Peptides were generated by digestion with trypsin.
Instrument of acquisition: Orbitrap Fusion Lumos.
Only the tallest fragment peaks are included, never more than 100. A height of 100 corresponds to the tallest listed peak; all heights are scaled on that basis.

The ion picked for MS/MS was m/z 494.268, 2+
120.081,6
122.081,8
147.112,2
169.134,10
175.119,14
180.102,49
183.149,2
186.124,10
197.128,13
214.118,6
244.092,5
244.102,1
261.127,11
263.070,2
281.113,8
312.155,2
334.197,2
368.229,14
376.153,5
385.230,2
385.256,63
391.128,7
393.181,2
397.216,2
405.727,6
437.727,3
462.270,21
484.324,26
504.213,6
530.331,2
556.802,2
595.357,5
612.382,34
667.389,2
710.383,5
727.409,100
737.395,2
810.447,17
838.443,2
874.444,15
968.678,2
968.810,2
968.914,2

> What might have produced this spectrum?
LM(ox)DQVPIR [99%]

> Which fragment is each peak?
727.409	y6
385.256	y3
612.382	y5
484.324	y4
462.270	precursor-CH4SO++
810.447	y7-CH4SO
874.444	y7
368.229	y3-NH3
175.119	y1
197.128	b2-CH4SO
261.127	b2
391.128	internal M(ox)DQ
405.727	y7-CH4SO++
504.213	b4
376.153	b3
595.357	y5-NH3
710.383	y6-NH3
244.092	internal DQ
437.727	y7++
263.070	internal M(ox)D
312.155	b3-CH4SO

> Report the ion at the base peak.
The ion y6 gives the peak at m/z 727.409; it corresponds to the last 6 residues (DQVPIR), charge 1+.

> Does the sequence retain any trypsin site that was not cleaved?
Missed cleavages: none.

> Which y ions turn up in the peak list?
y1, y3, y4, y5, y6 and y7.

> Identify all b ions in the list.
b2, b3 and b4.